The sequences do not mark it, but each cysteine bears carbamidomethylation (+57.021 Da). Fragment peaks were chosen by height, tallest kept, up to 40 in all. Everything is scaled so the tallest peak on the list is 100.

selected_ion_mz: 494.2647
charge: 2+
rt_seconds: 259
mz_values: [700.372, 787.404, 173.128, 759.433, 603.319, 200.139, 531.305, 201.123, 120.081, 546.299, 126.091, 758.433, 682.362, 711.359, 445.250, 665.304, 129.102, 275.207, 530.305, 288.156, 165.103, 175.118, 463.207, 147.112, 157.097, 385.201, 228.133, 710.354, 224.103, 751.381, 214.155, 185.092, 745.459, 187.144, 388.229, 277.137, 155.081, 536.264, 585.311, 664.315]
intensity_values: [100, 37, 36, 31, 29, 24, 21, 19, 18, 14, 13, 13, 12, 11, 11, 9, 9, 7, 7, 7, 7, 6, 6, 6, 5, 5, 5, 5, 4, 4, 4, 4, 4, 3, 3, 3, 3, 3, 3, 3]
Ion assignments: y1 at 175.118, y4 at 388.229, y5 at 445.250, y6 at 546.299, y7 at 603.319, y8 at 700.372, y9 at 787.404, b2 at 201.123, b3 at 288.156, y7-H2O at 585.311, y8-H2O at 682.362, a2 at 173.128, internal-GV-CO at 129.102, internal-PG at 155.081, internal-GV at 157.097, internal-SP at 185.092
Best match: SLSPGTGGGVR (near certain)
Mods: none
Formula: C40H70N14O15
Explained intensity: 58%
Bond coverage: 7 of 10
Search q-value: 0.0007
Neutral mass: 986.515 Da

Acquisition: The protease used was trypsin. Mass spectrometer used: Orbitrap Fusion Lumos.